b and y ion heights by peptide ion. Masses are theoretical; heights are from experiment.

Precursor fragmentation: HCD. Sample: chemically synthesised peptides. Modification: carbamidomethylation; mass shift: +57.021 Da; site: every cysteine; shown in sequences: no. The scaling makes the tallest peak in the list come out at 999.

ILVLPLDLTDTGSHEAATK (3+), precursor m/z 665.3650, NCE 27
147.113 155 y1+
227.175 710 b2+
248.160 48 y2+
326.244 528 b3+
390.235 29 y4+
439.328 63 b4+
615.802 28 y12++
656.336 70 y6+
673.315 76 y13++
778.384 999 y15++
800.390 93 y8+
834.926 213 y16++
884.460 270 y17++
901.437 74 y9+
941.002 58 y18++
1016.464 41 y10+
1117.512 63 y11+

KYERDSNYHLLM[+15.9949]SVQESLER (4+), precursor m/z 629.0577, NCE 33
175.119 756 y1+
211.108 22 b3++
252.642 21 y4++
292.166 25 b2+
304.162 200 y2+
398.516 113 b9+++
417.246 155 y3+
421.208 20 b3+
436.211 125 b10+++
447.209 21 b7++
473.905 135 b11+++
474.243 76 y8++
504.278 598 y4+
522.917 343 b12+++
528.741 36 b8++
551.928 136 b13+++
597.270 715 b9++
604.303 34 y10++
633.320 635 y5+
646.307 78 y16+++
653.812 570 b10++
710.354 321 b11++
729.375 35 y12++
761.379 999 y6+
783.872 189 b12++
827.388 169 b13++
860.447 64 y7+
867.928 65 y14++
876.922 33 b14++
947.479 57 y8+
1056.474 46 b8+
1193.533 36 b9+

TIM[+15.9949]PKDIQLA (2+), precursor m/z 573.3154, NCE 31
203.139 722 y2+
215.139 651 b2+
331.198 30 y3+
351.678 19 b6++
362.174 380 b3+
408.220 51 b7++
466.250 26 y8++
472.250 165 b8++
528.792 22 b9++
587.322 15 b5+
687.404 66 y6+
702.349 224 b6+
784.456 583 y7+
815.433 402 b7+
931.492 388 y8+
943.492 999 b8+
1056.576 15 b9+

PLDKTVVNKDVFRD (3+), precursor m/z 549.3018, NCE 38
134.045 93 y1+
211.144 205 b2+
290.146 73 y2+
326.171 205 b3+
327.695 32 b6++
377.229 24 b7++
390.206 115 y6++
437.214 236 y3+
447.227 84 y7++
454.266 134 b4+
496.762 64 y8++
536.283 782 y4+
546.296 43 y9++
555.314 115 b5+
555.811 39 b10++
596.820 112 y10++
651.310 999 y5+
654.382 119 b6+
660.867 210 y11++
718.381 252 y12++
753.451 70 b7+
774.923 156 y13++
779.405 331 y6+
867.493 37 b8+
893.448 506 y7+
992.516 427 y8+
1091.584 175 y9+
1192.632 150 y10+

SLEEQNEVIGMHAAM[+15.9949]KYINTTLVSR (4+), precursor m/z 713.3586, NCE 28
175.119 220 y1+
201.123 999 b2+
330.166 363 b3+
361.219 75 y3+
459.209 85 b4+
474.303 77 y4+
540.956 123 y14+++
575.351 196 y5+
597.846 105 y10++
603.643 191 y16+++
641.338 282 y17+++
674.361 272 y18+++
684.317 81 b12++
706.882 127 y12++
717.375 210 y19+++
742.401 107 y13++
755.389 295 y20+++
790.442 615 y7+
798.075 189 y21+++
810.930 295 y14++
830.738 69 b22+++
841.089 252 y22+++
876.450 142 y15++
884.104 270 y23+++
903.526 300 y8+
904.961 771 y16++
961.503 559 y17++
1011.037 303 y18++
1075.558 170 y19++
1132.580 193 y20++
1194.684 118 y10+

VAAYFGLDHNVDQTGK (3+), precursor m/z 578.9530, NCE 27
147.113 32 y1+
171.113 413 b2+
204.134 51 y2+
242.150 136 b3+
305.182 48 y3+
405.213 17 b4+
433.241 48 y4+
449.723 26 y8++
507.236 32 y9++
548.267 42 y5+
552.282 10 b5+
563.778 27 y10++
592.289 214 y11++
647.336 23 y6+
651.809 3 b12++
665.823 464 y12++
747.355 339 y13++
761.379 50 y7+
782.873 999 y14++
818.392 480 y15++
898.438 55 y8+
1013.465 45 y9+
1088.516 4 b10+
1126.549 10 y10+
1183.570 38 y11+
1330.639 12 y12+

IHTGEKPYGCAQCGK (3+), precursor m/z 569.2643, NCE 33
147.113 239 y1+
204.134 121 y2+
251.150 952 b2+
364.165 192 y3+
520.718 267 y9++
563.261 903 y5+
584.766 147 y10++
677.798 212 y12++
728.321 999 y13++
780.313 314 y7+
796.851 99 y14++
943.376 234 y8+
1040.429 842 y9+

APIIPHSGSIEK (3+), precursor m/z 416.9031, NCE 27
147.113 129 y1+
169.097 144 b2+
276.155 41 y2+
282.181 30 b3+
310.666 6 y6++
315.192 10 b6++
379.196 263 y7++
387.219 387 b8++
389.239 9 y3+
395.265 7 b4+
427.722 999 y8++
430.735 6 b9++
476.271 17 y4+
484.264 234 y9++
492.318 7 b5+
533.293 85 y5+
540.806 84 y10++
589.332 108 y11++
620.325 333 y6+
757.384 89 y7+
854.437 591 y8+
860.462 8 b9+
967.521 42 y9+
1080.605 9 y10+

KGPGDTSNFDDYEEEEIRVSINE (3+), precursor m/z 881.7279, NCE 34
148.060 999 y1+
262.103 372 y2+
375.187 56 y3+
452.712 57 b9++
455.225 114 b5+
567.739 106 b11++
717.389 233 y6+
757.348 115 b8+
830.473 122 y7+
904.416 55 b9+
959.516 98 y8+
1019.443 58 b10+
1041.948 172 b18++
1088.558 109 y9+
1134.470 200 b11+
1134.998 110 b20++
1191.540 89 b21++
1217.601 71 y10+
1346.643 60 y11+

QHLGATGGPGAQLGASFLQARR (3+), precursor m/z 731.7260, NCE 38
175.119 493 y1+
266.125 465 b2+
379.209 244 b3+
402.257 27 y3+
436.230 21 b4+
438.720 23 b10++
439.254 23 y7++
503.283 79 y9++
559.825 56 y10++
643.400 25 y5+
659.373 31 y12++
687.884 36 y13++
736.410 217 y14++
764.921 134 y15++
793.432 323 y16++
843.955 359 y17++
877.500 32 y7+
879.474 187 y18++
907.985 999 y19++
964.527 717 y20++
1005.559 94 y9+
1118.643 60 y10+
1246.702 42 y11+

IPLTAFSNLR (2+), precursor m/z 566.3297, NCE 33
175.119 195 y1+
211.144 615 b2+
324.228 89 b3+
489.278 192 y4+
509.788 662 y9++
636.346 238 y5+
707.383 360 y6+
808.431 999 y7+
921.515 498 y8+
1018.568 198 y9+

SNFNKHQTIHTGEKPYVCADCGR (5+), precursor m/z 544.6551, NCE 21
202.082 469 b2+
254.103 230 y4++
364.677 148 b6++
369.637 512 y6++
392.171 542 y3+
403.204 292 b10+++
419.171 133 y7++
436.886 191 b11+++
504.891 656 y13+++
507.198 874 y4+
578.235 999 y5+
604.302 807 b10++
621.954 200 y16+++
661.334 597 b17+++
664.640 544 y17+++
706.308 256 y12++
714.678 230 b18+++
738.266 733 y6+
756.832 321 y13++

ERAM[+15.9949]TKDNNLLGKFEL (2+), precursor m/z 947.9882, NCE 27
132.102 72 y1+
286.151 85 b2+
408.213 85 y3+
536.308 248 y4+
593.329 705 y5+
595.285 123 b10++
651.827 174 b11++
680.338 95 b12++
706.413 159 y6+
733.366 93 b6+
744.385 999 b13++
817.920 855 b14++
848.393 288 b7+
882.441 859 b15++
1047.583 163 y9+
1076.479 92 b9+
1189.563 242 b10+
1302.647 327 b11+
1359.669 130 b12+